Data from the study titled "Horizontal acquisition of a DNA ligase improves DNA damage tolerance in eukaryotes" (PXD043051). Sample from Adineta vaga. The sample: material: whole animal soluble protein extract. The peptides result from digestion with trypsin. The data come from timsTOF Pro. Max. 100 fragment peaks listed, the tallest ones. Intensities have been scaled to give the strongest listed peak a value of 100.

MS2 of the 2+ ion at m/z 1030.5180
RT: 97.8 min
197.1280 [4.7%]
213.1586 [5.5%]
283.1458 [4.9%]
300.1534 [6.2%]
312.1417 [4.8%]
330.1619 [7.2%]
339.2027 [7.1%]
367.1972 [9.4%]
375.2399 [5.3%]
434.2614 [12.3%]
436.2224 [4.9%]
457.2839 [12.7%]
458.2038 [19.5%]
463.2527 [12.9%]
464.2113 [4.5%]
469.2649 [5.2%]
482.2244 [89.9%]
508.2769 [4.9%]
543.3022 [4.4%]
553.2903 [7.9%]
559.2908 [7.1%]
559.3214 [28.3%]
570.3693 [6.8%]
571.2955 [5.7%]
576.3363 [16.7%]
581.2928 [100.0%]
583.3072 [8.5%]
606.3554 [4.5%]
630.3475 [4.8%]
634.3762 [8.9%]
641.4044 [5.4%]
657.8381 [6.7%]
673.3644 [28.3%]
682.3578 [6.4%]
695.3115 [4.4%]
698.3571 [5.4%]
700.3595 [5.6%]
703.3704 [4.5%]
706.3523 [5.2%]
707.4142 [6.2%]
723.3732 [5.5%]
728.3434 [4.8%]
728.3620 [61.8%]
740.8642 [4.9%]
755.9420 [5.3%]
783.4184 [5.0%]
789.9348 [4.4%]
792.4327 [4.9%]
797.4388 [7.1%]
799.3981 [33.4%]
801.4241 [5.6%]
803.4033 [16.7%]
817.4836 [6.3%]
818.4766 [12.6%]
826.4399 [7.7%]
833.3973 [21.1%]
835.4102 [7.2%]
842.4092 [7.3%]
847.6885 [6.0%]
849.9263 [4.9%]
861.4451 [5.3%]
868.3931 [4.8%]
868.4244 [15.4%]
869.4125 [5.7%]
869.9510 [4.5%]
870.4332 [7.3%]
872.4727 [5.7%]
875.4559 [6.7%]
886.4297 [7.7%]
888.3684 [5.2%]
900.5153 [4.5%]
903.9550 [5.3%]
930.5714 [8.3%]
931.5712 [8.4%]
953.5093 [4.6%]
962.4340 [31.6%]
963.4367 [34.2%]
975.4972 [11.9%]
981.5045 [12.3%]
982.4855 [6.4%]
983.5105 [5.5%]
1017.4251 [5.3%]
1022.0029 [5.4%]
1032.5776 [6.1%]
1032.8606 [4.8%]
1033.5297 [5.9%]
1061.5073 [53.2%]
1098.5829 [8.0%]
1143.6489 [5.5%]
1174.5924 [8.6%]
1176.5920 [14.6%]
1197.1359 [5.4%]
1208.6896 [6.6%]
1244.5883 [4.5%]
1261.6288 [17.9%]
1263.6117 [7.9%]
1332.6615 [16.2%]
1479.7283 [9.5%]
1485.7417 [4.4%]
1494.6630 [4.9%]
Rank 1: (-17.03)-QAALDVFASIVEC(+57.02)NPSTVR
Confidence: 0.99
Modifications: cyclisation to pyroglutamate on the N-terminus and carbamidomethylation on C13
Molecular formula: C89H142N24O30S
Calculated monoisotopic mass: 2059.0044 Da
Bonds covered: 13 of 18
Stretches of unproven order: Q1-A3, P15-S16, T17-R19
Matched peaks: b6+ (581.2928), b5+ (482.2244), b7+ (728.3620), y9+ (1061.5073), y8+ M+1 (963.4367), b8+ (799.3981), y8+ (962.4340), y5+ (559.3214), y6+ (673.3644), y7+ (833.3973), y11+ (1261.6288), y12+ (1332.6615), b9-H2O+ (868.4244), b10-H2O+ (981.5045), y13+ (1479.7283), b4+ (367.1972), y10+ (1174.5924), b11+ (1098.5829), b9+ (886.4297), a4+ (339.2027), b10-NH3+ (982.4855), internal ALD (300.1534), b9-NH3+ (869.4125), internal IV (213.1586), prec-NH3++ (1022.0029), y3+ (375.2399), y16++ (903.9550), b5-H2O+ (464.2113), y11-NH3+ (1244.5883)
Likely also present: FYFLSDDELLQILSQTK, charge 2, m/z 1030.54; its peaks: y4+ (463.2527), b4+ (571.2955), y5+ (576.3363), y7+ (817.4836), b8+ (1017.4251)